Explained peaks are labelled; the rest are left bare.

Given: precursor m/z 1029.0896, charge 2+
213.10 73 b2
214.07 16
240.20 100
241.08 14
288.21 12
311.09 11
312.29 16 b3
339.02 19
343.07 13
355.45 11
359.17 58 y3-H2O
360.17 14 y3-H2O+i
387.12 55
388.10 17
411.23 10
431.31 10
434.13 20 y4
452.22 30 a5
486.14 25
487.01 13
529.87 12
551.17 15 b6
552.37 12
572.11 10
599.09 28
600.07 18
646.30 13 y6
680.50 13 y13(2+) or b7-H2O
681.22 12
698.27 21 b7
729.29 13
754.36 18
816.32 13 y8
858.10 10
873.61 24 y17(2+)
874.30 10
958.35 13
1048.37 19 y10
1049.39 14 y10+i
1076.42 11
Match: VLVPAAFPTLMTAVVLGMAR (confidence 90%)
Precursor mass error: +3.4 ppm
Explained intensity: 41%
Measured neutral mass: 2056.165 Da
Stretches of unproven order: V1-L2, P4-A6, P8-L10, M11-T12, A13-V14, V15-L16, G17-R20

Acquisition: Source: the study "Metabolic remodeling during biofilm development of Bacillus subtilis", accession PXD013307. The sample material stems from Bacillus subtilis subsp. subtilis NCIB 3610 = ATCC 6051 = DSM 10. Sample conditions: strain: NCIB 3610; material: pellicle biofilm cells; time: 32 h. For digestion, trypsin was used. Which fragmentation method? HCD. Expect fragment mass errors of up to 0.5 m/z.